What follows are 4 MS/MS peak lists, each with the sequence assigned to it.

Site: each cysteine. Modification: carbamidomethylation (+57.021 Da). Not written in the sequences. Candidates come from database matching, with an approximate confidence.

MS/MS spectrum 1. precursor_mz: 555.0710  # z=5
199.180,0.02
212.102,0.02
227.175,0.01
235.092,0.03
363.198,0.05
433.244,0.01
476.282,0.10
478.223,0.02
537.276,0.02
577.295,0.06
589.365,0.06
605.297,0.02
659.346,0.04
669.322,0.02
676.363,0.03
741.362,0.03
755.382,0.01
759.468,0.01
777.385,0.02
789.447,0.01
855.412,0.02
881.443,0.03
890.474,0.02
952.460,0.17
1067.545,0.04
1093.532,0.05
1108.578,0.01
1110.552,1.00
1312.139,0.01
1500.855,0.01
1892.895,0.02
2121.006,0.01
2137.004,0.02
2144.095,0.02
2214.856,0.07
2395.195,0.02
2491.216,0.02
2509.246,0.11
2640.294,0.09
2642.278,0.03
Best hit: MMNGGHYTYSENRVEKDGLILTSR (fairly confident, 90%)
Molecular formula: C117H187N35O39S2; Calculated mass: 2770.3167 Da; Cleavages seen: 9 of 23; Residues the ladder does not order: G4-H6, Y7-E11, N12-D17, G18-L19, T22-R24
Fragment annotation: y3 (363.198), y4 (476.282), y5 (589.365), y7 (759.468), y13 (1500.855), y18 (2144.095), y21 (2395.195), y22 (2509.246), y23 (2640.294), y22-H2O (2491.216), y23-NH3++ (1312.139), a2 (235.092)

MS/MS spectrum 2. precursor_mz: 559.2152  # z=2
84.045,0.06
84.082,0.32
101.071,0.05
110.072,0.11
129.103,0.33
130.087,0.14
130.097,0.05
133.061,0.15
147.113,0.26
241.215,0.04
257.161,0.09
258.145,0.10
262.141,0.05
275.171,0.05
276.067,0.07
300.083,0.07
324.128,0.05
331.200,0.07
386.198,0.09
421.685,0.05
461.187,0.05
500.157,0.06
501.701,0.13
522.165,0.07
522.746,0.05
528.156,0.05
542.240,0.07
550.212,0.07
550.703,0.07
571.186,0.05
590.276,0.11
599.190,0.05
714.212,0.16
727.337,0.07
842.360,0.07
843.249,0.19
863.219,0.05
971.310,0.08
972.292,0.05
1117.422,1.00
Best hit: DCDHADEQK (confident, 99%)
Molecular formula: C42H64N14O20S; Calculated mass: 1116.4142 Da; Cleavages seen: 8 of 8; Residues the ladder does not order: none
Fragment annotation: y1 (147.113), y2 (275.171), y5 (590.276), y6 (727.337), y7 (842.360), y7++ (421.685), y8++ (501.701), b2 (276.067), b4 (528.156), b5 (599.190), b6 (714.212), b7 (843.249), b8 (971.310), y1-H2O (129.103), y1-NH3 (130.087), y2-H2O (257.161), y2-NH3 (258.145), y3-H2O (386.198), a4 (500.157), precursor-H2O++ (550.212), precursor-NH3++ (550.703), precursor (1117.422), int. DHA (324.128), immonium E-H2O (84.045), immonium K-NH3 (84.082), immonium Q (101.071), immonium H (110.072)

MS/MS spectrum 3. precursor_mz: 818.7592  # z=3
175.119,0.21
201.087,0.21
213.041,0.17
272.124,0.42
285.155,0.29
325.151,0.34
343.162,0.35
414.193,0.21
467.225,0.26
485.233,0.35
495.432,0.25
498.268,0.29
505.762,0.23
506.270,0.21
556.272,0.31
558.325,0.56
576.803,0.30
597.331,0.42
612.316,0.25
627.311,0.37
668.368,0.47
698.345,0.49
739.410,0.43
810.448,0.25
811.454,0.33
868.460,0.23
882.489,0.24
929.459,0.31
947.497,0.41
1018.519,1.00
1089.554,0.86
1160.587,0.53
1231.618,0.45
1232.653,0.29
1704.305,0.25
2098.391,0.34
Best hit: EAAAAAAAAVAAAAAAAAAAEPYPVSGAK (confident, 98%)
Molecular formula: C107H172N30O36; Calculated mass: 2453.2551 Da; Cleavages seen: 15 of 28; Residues the ladder does not order: E1-A2, V10-A11, E21-Y23, P24-K29
Fragment annotation: y6 (558.325), y9 (947.497), y10 (1018.519), y11 (1089.554), y12 (1160.587), y13 (1231.618), b2 (201.087), b3 (272.124), b4 (343.162), b5 (414.193), b6 (485.233), b7 (556.272), b8 (627.311), b9 (698.345), b11 (868.460), y9-H2O (929.459), b4-H2O (325.151), b6-H2O (467.225), int. AAAA (285.155)

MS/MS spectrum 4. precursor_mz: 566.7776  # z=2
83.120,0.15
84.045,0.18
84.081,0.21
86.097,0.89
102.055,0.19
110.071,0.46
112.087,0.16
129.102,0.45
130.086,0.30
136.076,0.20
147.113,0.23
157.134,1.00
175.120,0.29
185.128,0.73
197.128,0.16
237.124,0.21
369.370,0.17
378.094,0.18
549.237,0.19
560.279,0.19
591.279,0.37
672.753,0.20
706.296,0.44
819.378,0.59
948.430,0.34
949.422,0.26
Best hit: ALELDSNNEK (fairly confident, 95%)
Molecular formula: C46H77N13O20; Calculated mass: 1131.5408 Da; Cleavages seen: 5 of 9; Residues the ladder does not order: A1-L2, S6-E9
Fragment annotation: y1 (147.113), y5 (591.279), y6 (706.296), y7 (819.378), y8 (948.430), b2 (185.128), y1-H2O (129.102), y1-NH3 (130.086), a2 (157.134), immonium E-H2O (84.045), immonium K-NH3 (84.081), immonium L/I (86.097), immonium E (102.055)

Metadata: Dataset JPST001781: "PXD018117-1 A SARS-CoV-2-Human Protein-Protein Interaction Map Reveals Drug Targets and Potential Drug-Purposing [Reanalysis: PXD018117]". The digestion used trypsin. Data acquired on Q Exactive Plus.